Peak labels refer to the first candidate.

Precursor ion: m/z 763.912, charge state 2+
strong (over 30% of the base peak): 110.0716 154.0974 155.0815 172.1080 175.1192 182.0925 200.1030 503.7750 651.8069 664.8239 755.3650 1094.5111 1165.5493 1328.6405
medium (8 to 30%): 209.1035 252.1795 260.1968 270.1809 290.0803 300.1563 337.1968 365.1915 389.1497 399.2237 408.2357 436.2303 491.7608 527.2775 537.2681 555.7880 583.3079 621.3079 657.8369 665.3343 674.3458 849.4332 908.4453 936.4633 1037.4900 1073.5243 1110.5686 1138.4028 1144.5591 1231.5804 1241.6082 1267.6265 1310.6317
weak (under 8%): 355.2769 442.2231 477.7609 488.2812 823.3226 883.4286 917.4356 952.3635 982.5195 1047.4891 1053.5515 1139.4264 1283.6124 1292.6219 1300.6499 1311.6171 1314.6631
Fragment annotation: y2 (260.1968); y8 (849.4332); y9 (936.4633); y10 (1073.5243); y10^2+ (537.2681); y11 (1144.5591); y13 (1314.6631); y13^2+ (657.8369); b3 (270.1809); b13 (1267.6265); Imm-H (110.0716)
Putative peptide: VLGLAHSTSGSQEIK [0.90]
Calculated monoisotopic mass: 1525.8100 Da
Cleavages seen: 7 of 14
Protein match: AT-rich interactive domain-containing protein 5B (Arid5b, Q8BM75)
Position in protein: 921-935
Organism: Mus musculus
Precursor neutral mass: 1525.809 Da
Order taken from the database: V1-L2, T8-E13, I14-K15

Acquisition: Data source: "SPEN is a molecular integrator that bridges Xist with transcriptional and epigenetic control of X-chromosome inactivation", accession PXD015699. Sampled organism(s): Mus musculus. Conditions of this sample: material: nuclear extract; extract: GFP-trap immunoprecipitate. Digest: trypsin. MS2 spectra: HCD, acquired on Q Exactive HF-X.